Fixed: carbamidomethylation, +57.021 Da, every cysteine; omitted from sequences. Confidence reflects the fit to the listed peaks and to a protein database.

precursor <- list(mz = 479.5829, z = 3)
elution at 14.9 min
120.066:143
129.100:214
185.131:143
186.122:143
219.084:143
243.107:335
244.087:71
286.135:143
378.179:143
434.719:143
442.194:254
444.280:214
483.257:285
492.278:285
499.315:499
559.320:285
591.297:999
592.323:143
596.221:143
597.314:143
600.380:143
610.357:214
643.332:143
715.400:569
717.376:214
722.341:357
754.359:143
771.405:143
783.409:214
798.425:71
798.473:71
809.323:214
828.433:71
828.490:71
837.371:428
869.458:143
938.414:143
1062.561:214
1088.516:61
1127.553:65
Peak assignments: 591.30 is y5, 722.34 is y6, 837.37 is y7, 938.41 is y8, 186.12 is b2, 499.32 is b5, 600.38 is b6, 715.40 is b7, 828.43 is b8-H2O
Peptide: GKITVTDMDSIEK
Chance of being right: 0.90

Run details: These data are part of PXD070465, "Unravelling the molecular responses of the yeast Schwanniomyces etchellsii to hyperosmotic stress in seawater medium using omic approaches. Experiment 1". The sample: organism: Schwanniomyces etchellsii; strain: CECT 11406; material: yeast cells. Digestion enzyme: trypsin. Mass spectrometer used: TripleTOF 6600+.